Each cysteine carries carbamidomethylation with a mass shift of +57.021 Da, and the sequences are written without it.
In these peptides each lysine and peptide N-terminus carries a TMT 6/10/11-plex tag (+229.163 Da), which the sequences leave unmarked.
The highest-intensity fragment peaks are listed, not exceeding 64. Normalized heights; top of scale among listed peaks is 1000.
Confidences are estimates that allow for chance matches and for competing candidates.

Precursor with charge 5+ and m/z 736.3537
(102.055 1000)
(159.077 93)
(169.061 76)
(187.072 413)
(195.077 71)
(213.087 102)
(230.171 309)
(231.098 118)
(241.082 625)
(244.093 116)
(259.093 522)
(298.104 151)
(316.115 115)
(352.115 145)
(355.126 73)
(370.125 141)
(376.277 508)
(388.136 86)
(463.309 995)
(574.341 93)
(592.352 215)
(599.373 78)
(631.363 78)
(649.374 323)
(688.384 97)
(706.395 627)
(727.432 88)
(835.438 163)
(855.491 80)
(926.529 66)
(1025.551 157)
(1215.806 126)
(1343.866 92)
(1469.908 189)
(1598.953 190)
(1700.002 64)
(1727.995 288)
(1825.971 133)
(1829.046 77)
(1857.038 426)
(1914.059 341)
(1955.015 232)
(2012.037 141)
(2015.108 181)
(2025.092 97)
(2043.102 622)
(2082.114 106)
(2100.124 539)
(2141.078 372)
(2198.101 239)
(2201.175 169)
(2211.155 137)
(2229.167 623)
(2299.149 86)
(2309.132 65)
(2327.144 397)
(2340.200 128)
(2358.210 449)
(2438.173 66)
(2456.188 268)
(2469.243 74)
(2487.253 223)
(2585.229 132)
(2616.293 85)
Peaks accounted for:
ion	m/z
y1	376.277
y2	463.309
y3	592.352
y4	649.374
y5	706.395
y6	835.438
b5	1215.806
b6	1343.866
b10	1825.971
b11	1955.015
b12	2012.037
b13	2141.078
b14	2198.101
b15	2327.144
b16	2456.188
b17	2585.229
y3-H2O	574.341
y4-H2O	631.363
y5-H2O	688.384
b8-H3PO4	1469.908
b9-H3PO4	1598.953
b10-H3PO4	1727.995
b11-H3PO4	1857.038
b12-H3PO4	1914.059
b13-H3PO4	2043.102
b14-H3PO4	2100.124
b15-H3PO4	2229.167
b15-H2O	2309.132
b16-H3PO4	2358.210
b16-H2O	2438.173
b17-H3PO4	2487.253
b18-H3PO4	2616.293
a15	2299.149
internal EG-CO	159.077
internal EG-H2O	169.061
internal EG	187.072
internal EE-CO	231.098
internal EE-H2O	241.082
internal GEG	244.093
internal EE	259.093
internal EEG-H2O	298.104
internal EEG	316.115
internal EEE-H2O	370.125
internal EEE	388.136
immonium E	102.055
cleaved tag	230.171
Shortlist:
  AKKAEQGS[Phospho]EEEGEGEEEEEEGGESK	firm
Mass error: +0.9 ppm
Intensity explained: 87%
Bond coverage: 16 of 24
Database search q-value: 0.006
From protein: ATP-binding cassette sub-family F member 1 (ABCF1, Q8NE71)
Protein positions: 221-245
Species: Homo sapiens
Measured neutral mass: 3676.732 Da
Residues the ladder does not order: A1-E5, G7-E10

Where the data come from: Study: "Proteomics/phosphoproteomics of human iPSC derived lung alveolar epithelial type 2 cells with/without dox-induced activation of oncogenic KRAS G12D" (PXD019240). organism=Homo sapiens. Enzyme used for proteolysis: trypsin. Spectra were acquired on Q Exactive HF-X. Peaks come from MaxQuant's processed lists, in which most multiply charged fragments are given as 1+.